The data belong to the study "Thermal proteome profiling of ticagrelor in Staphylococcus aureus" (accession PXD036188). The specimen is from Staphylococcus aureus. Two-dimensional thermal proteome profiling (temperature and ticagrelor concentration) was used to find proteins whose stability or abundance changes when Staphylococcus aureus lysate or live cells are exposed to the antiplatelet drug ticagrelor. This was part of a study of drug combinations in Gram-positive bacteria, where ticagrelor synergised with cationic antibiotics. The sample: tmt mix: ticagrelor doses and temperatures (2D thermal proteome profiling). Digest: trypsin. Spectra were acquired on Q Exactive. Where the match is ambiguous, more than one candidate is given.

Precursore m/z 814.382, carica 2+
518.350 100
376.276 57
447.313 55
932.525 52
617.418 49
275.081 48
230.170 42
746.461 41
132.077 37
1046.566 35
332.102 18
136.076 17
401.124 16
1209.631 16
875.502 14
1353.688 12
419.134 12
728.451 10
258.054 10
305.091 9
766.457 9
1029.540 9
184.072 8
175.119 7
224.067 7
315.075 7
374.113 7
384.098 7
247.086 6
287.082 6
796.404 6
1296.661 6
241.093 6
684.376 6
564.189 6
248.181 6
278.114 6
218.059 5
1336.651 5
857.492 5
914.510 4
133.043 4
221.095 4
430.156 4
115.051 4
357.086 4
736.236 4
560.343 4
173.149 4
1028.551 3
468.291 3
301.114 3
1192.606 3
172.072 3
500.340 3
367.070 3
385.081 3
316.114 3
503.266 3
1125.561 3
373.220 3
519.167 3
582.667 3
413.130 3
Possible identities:
1. NC[Carbamidomethyl]GSYNGEEVAAK[TMT6plex] (prob. 99%)
Bonds covered: 11 of 12
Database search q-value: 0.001
From protein: Large ribosomal subunit protein bL32 (rpmF, P66209)
Location: 45-57
Taxon: Staphylococcus aureus
Residues the ladder does not order: N1-C2
Assigned peaks: 518.350 (y3), 376.276 (y1), 447.313 (y2), 932.525 (y7), 617.418 (y4), 275.081 (b2), 230.170 (cleaved tag), 746.461 (y5), 1046.566 (y8), 332.102 (b3), 136.076 (immonium Y), 401.124 (b4-H2O), 1209.631 (y9), 875.502 (y6), 1353.688 (y11), 419.134 (b4), 728.451 (y5-H2O), 258.054 (b2-NH3), 305.091 (int(C[Carbamidomethyl]GS)), 1029.540 (y8-NH3), 315.075 (b3-NH3), 247.086 (a2), 287.082 (int(C[Carbamidomethyl]GS-H2O)), 1296.661 (y10), 564.189 (b5-H2O), 278.114 (int(YN)), 218.059 (int(C[Carbamidomethyl]G)), 1336.651 (y11-NH3), 857.492 (y6-H2O), 914.510 (y7-H2O), 133.043 (immonium C(cam)), 430.156 (int(NGEE)), 736.236 (b7-NH3), 1028.551 (y8-H2O), 301.114 (int(NGE)), 1192.606 (y9-NH3), 172.072 (int(NG)), 500.340 (y3-H2O), 316.114 (int(GEE))